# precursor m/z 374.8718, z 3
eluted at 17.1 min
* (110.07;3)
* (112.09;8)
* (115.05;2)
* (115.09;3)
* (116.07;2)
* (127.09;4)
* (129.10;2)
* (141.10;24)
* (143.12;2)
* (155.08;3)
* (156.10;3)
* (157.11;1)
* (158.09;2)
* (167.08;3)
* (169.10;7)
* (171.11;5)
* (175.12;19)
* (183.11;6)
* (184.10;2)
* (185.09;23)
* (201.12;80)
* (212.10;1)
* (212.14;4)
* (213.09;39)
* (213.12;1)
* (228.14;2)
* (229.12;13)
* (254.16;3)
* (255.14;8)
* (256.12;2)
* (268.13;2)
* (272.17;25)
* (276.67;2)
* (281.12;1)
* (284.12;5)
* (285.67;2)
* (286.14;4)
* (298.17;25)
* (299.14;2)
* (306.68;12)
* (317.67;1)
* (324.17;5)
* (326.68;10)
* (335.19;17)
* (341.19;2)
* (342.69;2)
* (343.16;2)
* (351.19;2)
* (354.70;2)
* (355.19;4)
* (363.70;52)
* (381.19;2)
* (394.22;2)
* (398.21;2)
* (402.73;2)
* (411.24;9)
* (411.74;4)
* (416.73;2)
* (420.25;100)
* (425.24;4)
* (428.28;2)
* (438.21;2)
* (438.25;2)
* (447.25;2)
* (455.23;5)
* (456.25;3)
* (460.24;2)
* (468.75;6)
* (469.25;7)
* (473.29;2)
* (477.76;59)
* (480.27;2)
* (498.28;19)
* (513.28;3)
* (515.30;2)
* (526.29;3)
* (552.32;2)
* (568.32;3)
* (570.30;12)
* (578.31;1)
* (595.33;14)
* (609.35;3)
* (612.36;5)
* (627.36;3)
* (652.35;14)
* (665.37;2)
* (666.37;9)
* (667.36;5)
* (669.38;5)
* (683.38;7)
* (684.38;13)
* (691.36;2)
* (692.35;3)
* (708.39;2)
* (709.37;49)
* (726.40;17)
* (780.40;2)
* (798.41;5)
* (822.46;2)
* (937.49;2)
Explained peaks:
- y1 +R, 175.12
- y2 +P, 272.17
- y3 +R, 428.28
- y4 +S, 515.30
- y5 +P, 612.36
- y5^2+, 306.68
- y6 +G, 669.38
- y6^2+, 335.19
- y7 +G, 726.40
- y7^2+, 363.70
- y8^2+ +L, 420.25
- y9^2+ +D, 477.76
- y10^2+ +P, 526.29
- y10^3+, 351.19
- b2 +AP, 169.10
- b3 +D, 284.12
- y1-18, 157.11
- y1-17, 158.09
- y2-18, 254.16
- y2-17, 255.14
- y3-17, 411.24
- y4-17, 498.28
- y5-17, 595.33
- y5-17^2+, 298.17
- y6-17, 652.35
- y6-17^2+, 326.68
- y7-18, 708.39
- y7-17, 709.37
- y7-18^2+, 354.70
- y7-17^2+, 355.19
- y8-17, 822.46
- y8-17^2+, 411.74
- y9-17, 937.49
- y9-18^2+, 468.75
- y9-17^2+, 469.25
- a2, 141.10
- GG internal, 115.05
- GP-28 internal, 127.09
- LG-28 internal, 143.12
- GP internal, 155.08
- PS-18 internal, 167.08
- LG internal, 171.11
- PS internal, 185.09
- DL-28 internal, 201.12
- GGP internal, 212.10
- PD internal, 213.09
- LGG internal, 228.14
- DL internal, 229.12
- DLG internal, 286.14
- GGPS internal, 299.14
- PSR internal, 341.19
- GPSR internal, 398.21
- immonium R-17, 112.09
Proposed peptide: APDLGGPSRPR
Conf.: confident
Mods: none
Mass error: -0.5 ppm
Bonds covered: 10 of 10
Neutral mass: 1121.594 Da
Residues the ladder does not order: none

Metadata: Sample details: run type: standard. Spectra were acquired by HCD fragmentation. The sample consists of synthetic peptides.